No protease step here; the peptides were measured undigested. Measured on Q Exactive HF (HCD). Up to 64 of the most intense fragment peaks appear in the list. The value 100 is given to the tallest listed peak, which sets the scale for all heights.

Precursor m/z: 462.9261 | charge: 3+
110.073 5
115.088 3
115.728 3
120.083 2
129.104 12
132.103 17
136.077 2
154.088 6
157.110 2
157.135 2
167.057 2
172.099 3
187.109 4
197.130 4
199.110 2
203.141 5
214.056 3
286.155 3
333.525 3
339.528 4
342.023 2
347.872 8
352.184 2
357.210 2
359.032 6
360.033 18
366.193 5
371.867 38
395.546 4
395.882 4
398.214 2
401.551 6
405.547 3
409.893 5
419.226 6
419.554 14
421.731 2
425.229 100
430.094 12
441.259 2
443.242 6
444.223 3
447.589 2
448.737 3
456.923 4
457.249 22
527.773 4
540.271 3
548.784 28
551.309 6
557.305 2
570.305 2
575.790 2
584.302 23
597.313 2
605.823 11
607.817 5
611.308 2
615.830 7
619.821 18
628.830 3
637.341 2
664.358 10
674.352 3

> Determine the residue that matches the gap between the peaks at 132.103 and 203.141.
Gap: 71.038 | Match: alanine (A) | Residue mass: 71.037

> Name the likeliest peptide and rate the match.
REASLRERDAAL
Confidence in the match: very high, 99%

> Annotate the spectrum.
132.103	y1
203.141	y2
674.352	y6
551.309	y10++
615.830	y11++
286.155	b2
444.223	b4
557.305	b5
357.210	b6++
421.731	b7++
548.784	b9-NH3++
584.302	b10-NH3++
619.821	b11-NH3++
456.923	prec-H2O+++
457.249	prec-NH3+++

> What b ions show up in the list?
b2, b4, b5, b6 and b7.

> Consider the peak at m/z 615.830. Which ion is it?
m/z 615.830 is due to y11++, that is, the last 11 residues (EASLRERDAAL), charge 2+.

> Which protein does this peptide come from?
Nuclear mitotic apparatus protein 1 (NUMA1, Q14980), residues 592 to 603.

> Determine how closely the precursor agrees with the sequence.
A theoretical m/z of 462.9198 puts the error at +13.6 ppm.